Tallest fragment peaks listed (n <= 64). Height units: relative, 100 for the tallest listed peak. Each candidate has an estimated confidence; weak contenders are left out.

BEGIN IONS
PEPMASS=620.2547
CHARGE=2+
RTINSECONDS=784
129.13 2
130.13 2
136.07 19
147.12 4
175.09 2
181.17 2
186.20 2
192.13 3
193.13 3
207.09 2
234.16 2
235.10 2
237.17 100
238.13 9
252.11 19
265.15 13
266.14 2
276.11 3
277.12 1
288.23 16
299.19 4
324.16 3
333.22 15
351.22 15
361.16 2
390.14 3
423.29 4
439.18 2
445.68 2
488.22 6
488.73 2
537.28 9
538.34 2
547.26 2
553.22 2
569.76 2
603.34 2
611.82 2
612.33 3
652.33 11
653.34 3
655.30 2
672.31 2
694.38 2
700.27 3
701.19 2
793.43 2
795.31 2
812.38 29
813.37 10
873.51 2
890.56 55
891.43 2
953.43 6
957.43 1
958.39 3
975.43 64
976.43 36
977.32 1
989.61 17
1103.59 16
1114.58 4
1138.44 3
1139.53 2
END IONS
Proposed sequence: TYYC[+57.0215]DNFEK, 0.99
Mods: carbamidomethylation on C4
Formula: C55H74N12O19S
Calculated monoisotopic mass: 1238.4914 Da
Intensity explained: 57%
Backbone bonds with an ion: 8 of 8
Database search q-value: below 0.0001
Protein: Fructose-bisphosphate aldolase (Nmar_1078, A9A4J6)
Protein positions: 174-182
Taxon: Nitrosopumilus maritimus
Observed mass: 1238.495 Da
Peaks accounted for:
* 130.13 = y1-NH3
* 136.07 = immonium Y
* 147.12 = y1
* 237.17 = a2
* 265.15 = b2
* 276.11 = y2
* 423.29 = y3
* 488.22 = y7^2+
* 537.28 = y4
* 538.34 = y4 iso1
* 652.33 = y5
* 653.34 = y5 iso1
* 812.38 = y6
* 813.37 = y6 iso1
* 957.43 = y7-H2O
* 958.39 = y7-NH3
* 975.43 = y7
* 976.43 = y7 iso1
* 1138.44 = y8
* 1139.53 = y8 iso1

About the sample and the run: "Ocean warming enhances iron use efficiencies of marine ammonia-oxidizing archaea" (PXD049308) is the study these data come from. Sample source (organism): Nitrosopumilus maritimus SCM1. The enzyme used for digestion was trypsin. Data were collected on Orbitrap Fusion. Fragments were measured at unit resolution, so match them within 0.5 m/z.